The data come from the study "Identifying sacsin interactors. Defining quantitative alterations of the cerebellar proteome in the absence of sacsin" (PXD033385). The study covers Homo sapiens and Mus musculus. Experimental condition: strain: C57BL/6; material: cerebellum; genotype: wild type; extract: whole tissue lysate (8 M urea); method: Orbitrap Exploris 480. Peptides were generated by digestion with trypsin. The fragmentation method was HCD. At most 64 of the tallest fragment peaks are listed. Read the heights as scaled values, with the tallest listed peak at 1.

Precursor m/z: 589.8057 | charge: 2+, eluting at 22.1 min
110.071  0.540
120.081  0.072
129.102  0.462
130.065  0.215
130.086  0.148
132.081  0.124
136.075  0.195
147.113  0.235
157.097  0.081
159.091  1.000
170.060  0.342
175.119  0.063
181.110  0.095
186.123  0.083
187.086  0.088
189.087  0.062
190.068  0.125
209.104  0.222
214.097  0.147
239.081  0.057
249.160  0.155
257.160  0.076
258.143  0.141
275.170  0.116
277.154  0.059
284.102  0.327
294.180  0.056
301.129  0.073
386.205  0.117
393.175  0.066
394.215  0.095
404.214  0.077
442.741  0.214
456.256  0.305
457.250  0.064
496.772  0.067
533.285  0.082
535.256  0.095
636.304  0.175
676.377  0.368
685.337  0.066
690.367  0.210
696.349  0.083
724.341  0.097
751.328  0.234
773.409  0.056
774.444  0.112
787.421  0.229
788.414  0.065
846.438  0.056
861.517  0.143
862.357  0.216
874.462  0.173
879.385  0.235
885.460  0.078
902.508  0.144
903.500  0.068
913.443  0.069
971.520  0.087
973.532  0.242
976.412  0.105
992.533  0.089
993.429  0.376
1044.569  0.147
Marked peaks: 110.071 [H immonium] | 120.081 [F immonium] | 129.102 [y1-H2O] | 130.086 [y1-NH3] | 136.075 [Y immonium] | 147.113 [y1] | 277.154 [y2-NH3] | 294.180 [y2] | 685.337 [y5] | 913.443 [y7]
Top candidate: HKVEPMYFK
Match probability: 90%
PTMs: none; Calculated monoisotopic mass: 1177.5954 Da; Error: +1.2 ppm; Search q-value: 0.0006; Species: Mus musculus; Precursor neutral mass: 1177.597 Da; Order not shown by the fragments: H1-K2, V3-E4, P5-Y7
Another precursor seems to contribute: WNQDTMEQK (2+, m/z 590.26): 275.170 [y2] | 301.129 [b2] | 404.214 [y3] | 535.256 [y4] | 636.304 [y5] | 751.328 [y6] | 879.385 [y7] | 993.429 [y8]